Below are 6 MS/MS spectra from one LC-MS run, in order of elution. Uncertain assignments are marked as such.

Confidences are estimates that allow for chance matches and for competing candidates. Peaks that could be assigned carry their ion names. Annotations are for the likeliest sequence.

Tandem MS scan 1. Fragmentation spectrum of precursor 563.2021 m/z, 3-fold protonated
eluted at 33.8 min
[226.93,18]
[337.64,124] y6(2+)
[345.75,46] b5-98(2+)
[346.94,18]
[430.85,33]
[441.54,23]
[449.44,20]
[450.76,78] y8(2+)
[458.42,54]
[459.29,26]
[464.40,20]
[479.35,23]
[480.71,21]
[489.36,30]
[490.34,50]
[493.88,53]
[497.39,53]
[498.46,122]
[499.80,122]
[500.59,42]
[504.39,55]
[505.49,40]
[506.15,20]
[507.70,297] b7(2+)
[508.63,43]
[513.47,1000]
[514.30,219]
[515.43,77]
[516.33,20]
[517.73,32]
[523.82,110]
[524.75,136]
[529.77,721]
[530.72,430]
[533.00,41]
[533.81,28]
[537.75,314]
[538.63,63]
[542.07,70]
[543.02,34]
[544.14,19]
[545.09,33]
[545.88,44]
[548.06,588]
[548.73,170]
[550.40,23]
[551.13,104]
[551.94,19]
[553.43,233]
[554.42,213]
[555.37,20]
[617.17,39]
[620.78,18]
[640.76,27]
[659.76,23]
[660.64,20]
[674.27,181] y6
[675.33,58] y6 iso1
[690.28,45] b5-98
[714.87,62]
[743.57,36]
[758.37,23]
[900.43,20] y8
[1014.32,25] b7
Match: RHS(ph)C(cam)S(ph)PEPEEGSR
Confidence: highly likely
Matched intensity: 13%
Bonds covered: 2 of 12
Order not fixed by the main ion series: R1-S5, P6-E7, P8-R13

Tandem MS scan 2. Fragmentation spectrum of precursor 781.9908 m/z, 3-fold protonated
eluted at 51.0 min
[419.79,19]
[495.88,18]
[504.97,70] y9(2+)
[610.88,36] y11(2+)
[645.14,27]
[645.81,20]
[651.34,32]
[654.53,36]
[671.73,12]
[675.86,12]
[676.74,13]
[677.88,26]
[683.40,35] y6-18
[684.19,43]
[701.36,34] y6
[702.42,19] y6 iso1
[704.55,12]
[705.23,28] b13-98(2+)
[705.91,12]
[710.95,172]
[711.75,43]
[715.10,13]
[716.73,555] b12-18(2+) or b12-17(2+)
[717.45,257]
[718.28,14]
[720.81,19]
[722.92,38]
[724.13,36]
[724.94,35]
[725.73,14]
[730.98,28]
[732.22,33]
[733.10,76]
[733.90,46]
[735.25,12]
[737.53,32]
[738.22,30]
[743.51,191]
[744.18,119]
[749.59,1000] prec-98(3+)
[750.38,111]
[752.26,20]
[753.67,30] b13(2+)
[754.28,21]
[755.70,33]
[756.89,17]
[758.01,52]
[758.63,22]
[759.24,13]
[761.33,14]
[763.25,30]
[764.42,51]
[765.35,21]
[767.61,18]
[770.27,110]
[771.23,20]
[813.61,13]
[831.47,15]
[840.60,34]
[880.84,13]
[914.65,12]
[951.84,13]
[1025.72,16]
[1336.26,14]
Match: T(ph)NSSDSERS(ph)PDLGHSTQIPR
Confidence: less likely
Close rivals: TNS(ph)SDSERS(ph)PDLGHSTQIPR (less likely); TNSS(ph)DSERS(ph)PDLGHSTQIPR (less likely); T(ph)NSS(ph)DSERSPDLGHSTQIPR (less likely)

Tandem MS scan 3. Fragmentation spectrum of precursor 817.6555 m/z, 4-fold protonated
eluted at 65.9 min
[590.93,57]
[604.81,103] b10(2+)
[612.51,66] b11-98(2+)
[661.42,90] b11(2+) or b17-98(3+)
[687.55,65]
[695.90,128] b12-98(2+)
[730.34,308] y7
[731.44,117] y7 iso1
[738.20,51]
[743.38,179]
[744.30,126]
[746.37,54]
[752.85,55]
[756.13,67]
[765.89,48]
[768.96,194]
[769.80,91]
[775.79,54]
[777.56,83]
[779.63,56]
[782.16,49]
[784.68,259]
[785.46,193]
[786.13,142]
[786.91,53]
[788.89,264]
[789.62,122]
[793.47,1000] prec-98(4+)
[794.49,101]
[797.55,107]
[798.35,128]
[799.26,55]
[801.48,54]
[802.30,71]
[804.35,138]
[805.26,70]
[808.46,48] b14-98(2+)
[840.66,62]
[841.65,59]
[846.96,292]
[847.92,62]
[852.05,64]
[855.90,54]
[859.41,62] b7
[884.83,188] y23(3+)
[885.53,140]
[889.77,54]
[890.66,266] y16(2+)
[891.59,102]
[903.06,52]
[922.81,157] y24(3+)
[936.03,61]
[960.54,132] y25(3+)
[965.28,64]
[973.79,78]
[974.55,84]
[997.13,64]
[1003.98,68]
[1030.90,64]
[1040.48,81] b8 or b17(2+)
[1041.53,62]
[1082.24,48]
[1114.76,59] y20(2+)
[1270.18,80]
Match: M(ox)NQLLSRT(ph)PALS(ph)PQRPLTTQQPQSGTLK
Confidence: more likely than not
Close rivals: M(ox)NQLLS(ph)RTPALS(ph)PQRPLTTQQPQSGTLK (less likely)

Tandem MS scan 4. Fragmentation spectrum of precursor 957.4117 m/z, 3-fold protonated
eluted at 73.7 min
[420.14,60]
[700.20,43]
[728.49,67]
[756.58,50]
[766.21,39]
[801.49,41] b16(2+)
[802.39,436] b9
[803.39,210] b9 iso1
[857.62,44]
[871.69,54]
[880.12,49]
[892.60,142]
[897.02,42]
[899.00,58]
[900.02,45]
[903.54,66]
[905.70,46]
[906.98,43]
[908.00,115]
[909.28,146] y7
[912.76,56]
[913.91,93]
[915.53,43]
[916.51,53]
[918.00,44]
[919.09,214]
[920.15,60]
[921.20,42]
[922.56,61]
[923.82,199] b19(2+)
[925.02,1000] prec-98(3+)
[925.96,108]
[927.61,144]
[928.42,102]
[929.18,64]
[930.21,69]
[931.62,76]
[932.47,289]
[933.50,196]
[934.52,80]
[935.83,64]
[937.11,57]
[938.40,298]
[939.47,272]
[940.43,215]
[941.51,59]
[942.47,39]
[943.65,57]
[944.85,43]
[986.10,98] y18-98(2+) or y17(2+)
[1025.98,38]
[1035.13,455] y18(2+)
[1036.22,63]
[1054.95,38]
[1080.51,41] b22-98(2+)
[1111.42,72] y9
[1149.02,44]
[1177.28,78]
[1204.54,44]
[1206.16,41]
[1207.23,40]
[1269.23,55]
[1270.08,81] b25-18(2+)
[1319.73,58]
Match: VPPGIGPAIPEEDTVESASDES(ph)LGES(ph)K
Confidence: less likely
Close rivals: VPPGIGPAIPEEDTVESAS(ph)DES(ph)LGESK (less likely); VPPGIGPAIPEEDTVES(ph)ASDES(ph)LGESK (less likely); VPPGIGPAIPEEDTVESAS(ph)DESLGES(ph)K (less likely)

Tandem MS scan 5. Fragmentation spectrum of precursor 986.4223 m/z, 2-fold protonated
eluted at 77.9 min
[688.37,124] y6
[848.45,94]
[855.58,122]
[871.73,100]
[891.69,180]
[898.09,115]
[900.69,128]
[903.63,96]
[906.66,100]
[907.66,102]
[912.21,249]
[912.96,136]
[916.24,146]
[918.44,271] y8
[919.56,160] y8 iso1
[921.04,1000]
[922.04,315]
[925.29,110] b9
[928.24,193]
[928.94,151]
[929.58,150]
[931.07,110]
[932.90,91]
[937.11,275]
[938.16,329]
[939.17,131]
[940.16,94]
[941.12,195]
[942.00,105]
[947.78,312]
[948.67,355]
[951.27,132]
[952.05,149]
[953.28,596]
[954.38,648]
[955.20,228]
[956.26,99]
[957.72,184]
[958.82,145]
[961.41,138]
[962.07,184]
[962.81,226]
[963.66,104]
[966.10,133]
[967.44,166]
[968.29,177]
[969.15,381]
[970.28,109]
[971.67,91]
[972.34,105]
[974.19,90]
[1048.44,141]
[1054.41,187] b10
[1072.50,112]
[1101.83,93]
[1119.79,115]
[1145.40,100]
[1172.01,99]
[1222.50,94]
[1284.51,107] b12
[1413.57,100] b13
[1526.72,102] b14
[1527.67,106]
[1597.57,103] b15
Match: ITVNGDS(ph)SAETEELANEI
Confidence: about even
Close rivals: ITVNGDSS(ph)AETEELANEI (about even); IT(ph)VNGDSSAETEELANEI (less likely)

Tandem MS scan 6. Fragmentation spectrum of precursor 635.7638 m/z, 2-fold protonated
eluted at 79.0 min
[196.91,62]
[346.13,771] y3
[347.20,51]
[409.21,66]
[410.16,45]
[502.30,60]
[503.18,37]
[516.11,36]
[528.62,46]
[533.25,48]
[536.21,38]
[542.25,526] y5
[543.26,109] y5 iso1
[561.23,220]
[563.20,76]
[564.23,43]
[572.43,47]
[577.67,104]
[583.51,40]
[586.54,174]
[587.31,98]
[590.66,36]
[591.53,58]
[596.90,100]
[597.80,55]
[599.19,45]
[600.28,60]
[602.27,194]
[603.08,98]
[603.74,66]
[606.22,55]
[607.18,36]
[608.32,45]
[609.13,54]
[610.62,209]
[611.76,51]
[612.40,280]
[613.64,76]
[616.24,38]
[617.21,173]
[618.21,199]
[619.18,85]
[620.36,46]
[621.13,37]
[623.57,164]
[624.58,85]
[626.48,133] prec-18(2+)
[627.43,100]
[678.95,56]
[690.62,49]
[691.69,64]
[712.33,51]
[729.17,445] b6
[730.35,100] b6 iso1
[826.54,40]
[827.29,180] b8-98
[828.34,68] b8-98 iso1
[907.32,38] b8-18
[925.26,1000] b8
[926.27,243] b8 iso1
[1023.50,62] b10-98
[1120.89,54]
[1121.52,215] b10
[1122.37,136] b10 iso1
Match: S(ph)PTS(ph)PVPVPVM
Confidence: more likely than not
Close rivals: SPT(ph)S(ph)PVPVPVM (less likely); S(ph)PT(ph)SPVPVPVM (less likely)

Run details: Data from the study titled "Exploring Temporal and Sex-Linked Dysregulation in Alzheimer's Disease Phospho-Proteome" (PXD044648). The specimen is from Mus musculus. Sample details: material: hippocampus; time: 9 months of age; extract: TiO2-enriched phosphopeptides. Enzyme: trypsin. Measured on LTQ Orbitrap Elite (CID). Fragment m/z values are accurate only to about 0.5.